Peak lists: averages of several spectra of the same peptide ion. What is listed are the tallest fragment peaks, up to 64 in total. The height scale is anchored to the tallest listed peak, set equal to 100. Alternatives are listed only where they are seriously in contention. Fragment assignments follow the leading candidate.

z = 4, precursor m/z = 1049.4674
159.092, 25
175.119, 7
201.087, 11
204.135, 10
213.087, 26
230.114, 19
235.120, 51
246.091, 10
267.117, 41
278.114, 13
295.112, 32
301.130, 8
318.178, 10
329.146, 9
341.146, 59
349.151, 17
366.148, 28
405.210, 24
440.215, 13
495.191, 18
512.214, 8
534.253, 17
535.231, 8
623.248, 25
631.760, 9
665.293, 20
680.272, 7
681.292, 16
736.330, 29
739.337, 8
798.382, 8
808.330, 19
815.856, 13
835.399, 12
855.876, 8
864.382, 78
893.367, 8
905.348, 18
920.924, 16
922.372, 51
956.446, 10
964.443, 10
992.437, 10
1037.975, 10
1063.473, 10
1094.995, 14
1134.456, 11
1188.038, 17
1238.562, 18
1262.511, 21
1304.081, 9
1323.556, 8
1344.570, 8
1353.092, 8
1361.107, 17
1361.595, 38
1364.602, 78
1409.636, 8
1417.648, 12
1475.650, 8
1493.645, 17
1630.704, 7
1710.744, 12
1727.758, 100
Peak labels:
204.135: y2
318.178: y3
405.210: y4
534.253: y5
665.293: y6
736.330: y7
835.399: y8
964.443: y9
1364.602: y13
1493.645: y14
1630.704: y15
815.856: y15^2+
1727.758: y16
864.382: y16^2+
920.924: y17^2+
956.446: y18^2+
1037.975: y19^2+
1094.995: y20^2+
1188.038: y21^2+
1238.562: y22^2+
1304.081: y23^2+
1361.107: y24^2+
1417.648: y25^2+
295.112: b2
366.148: b3
495.191: b4
623.248: b5
680.272: b6
808.330: b8
922.372: b9
1134.456: b11
1262.511: b12
1710.744: y16-NH3
855.876: y16-NH3^2+
905.348: b9-NH3
267.117: a2
201.087: internal-AE
213.087: internal-PD
235.120: internal-PH
246.091: internal-NM
278.114: internal-NY
301.130: internal-WN
329.146: internal-AEQ
341.146: internal-PDQ
349.151: internal-NYA
440.215: internal-PDQV
535.231: internal-WNYA
159.092: imm. W
1361.595: y24^2+ M+1
Top hit: MYAEQGGANPDQVLNMTWNYAIPHEPSSEEVAMESNGK
Estimated confidence: confident
Share of listed intensity explained: 89% | Bonds covered: 30 of 37 | Species: Escherichia coli

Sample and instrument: The sample was taken from Escherichia coli. Fragmentation technique: HCD.